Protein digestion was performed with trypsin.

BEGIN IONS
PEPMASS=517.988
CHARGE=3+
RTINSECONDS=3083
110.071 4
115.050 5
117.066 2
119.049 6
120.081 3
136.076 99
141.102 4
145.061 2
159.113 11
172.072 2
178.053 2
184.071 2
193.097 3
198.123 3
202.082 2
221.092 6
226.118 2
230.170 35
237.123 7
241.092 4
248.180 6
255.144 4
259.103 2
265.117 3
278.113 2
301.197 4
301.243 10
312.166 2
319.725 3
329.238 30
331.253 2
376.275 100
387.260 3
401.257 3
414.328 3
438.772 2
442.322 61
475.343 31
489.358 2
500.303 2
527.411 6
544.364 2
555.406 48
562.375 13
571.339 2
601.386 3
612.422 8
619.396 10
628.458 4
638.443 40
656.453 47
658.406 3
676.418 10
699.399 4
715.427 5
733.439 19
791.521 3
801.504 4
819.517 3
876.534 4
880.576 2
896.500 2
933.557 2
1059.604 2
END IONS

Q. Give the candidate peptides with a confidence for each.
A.
- [+229.1629]-VLITYGGGSVK[+229.1629] - 99%

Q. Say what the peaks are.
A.
- int. GG, 115.050
- int. GS-28, 117.066
- immonium Y, 136.076
- int. GS, 145.061
- int. GGG, 172.072
- int. GGS-18, 184.071
- int. YG-28, 193.097
- int. GGS, 202.082
- int. YG, 221.092
- tag ion, 230.170
- int. TY-28, 237.123
- int. GGGS, 259.103
- int. TY, 265.117
- int. YGG, 278.113
- y4-18^2, 301.197
- a1, 301.243
- b1, 329.238
- y1, 376.275
- a2, 414.328
- b2, 442.322
- y2, 475.343
- a3, 527.411
- y3-18, 544.364
- b3, 555.406
- y3, 562.375
- y4-18, 601.386
- y4, 619.396
- a4, 628.458
- b4-18, 638.443
- b4, 656.453
- y5-18, 658.406
- y5, 676.418
- y6-18, 715.427
- y6, 733.439
- a5, 791.521
- b5-18, 801.504
- b5, 819.517
- b6, 876.534
- y7, 896.500
- b7, 933.557
- b9-18, 1059.604

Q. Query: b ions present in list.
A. b1, b2, b3, b4, b5, b6 and b7.

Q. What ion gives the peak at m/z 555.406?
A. The peak at m/z 555.406 belongs to b3, i.e. the first 3 residues (VLI), charge 1+.